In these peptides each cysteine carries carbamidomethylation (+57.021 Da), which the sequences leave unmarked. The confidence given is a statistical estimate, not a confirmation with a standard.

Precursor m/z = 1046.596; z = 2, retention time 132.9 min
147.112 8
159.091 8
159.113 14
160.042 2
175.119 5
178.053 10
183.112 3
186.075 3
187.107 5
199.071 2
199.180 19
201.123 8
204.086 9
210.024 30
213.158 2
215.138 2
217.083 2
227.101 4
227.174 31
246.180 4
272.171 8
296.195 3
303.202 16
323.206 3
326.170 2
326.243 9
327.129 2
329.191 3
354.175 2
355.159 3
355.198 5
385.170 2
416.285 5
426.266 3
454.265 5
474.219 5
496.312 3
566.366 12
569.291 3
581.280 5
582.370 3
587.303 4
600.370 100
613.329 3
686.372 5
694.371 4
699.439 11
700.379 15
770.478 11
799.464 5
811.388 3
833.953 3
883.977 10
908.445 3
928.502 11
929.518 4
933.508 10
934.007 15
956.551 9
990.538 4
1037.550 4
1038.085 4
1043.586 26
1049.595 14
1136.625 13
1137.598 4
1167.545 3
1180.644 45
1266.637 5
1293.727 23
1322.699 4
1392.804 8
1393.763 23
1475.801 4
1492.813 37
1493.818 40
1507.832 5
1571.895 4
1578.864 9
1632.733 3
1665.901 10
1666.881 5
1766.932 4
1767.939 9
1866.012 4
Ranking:
- IIVTSADVLHSWAVPSLGVK: 0.99
Calculated mass: 2091.1728 Da; Intensity explained: 73%; Bonds covered: 17 of 19; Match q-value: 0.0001
Assignments: 147.112 [y1 +K], 246.180 [y2 +V], 303.202 [y3 +G], 416.285 [y4 +L], 600.370 [y6 +PS], 699.439 [y7 +V], 770.478 [y8 +A], 956.551 [y9 +W], 1043.586 [y10 +S], 1180.644 [y11 +H], 1293.727 [y12 +L], 1392.804 [y13 +V], 1507.832 [y14 +D], 1578.864 [y15 +A], 1665.901 [y16 +S], 1766.932 [y17 +T], 883.977 [y17++], 1866.012 [y18 +V], 933.508 [y18++], 227.174 [b2 +II], 326.243 [b3 +V], 700.379 [b7], 799.464 [b8 +V], 1049.595 [b10 +LH], 1136.625 [b11 +S], 1322.699 [b12 +W], 1393.763 [b13 +A], 1492.813 [b14 +V], 496.312 [b5-H2O], 199.180 [a2], 1038.085 [precursor-NH3++], 183.112 [VT-H2O internal], 201.123 [VT internal], 213.158 [IV internal], 355.198 [AVPS internal], 454.265 [PSLGV internal], 159.091 [imm(W)], 934.007 [y18++ isotope], 1493.818 [b14 isotope], 1767.939 [y17 isotope]

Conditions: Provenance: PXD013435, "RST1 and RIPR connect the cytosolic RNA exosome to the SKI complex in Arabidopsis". The sample analysed here came from Arabidopsis thaliana. Experimental condition: strain: Col-0; material: flower buds. Protein digestion was performed with trypsin. Data were collected on Q Exactive.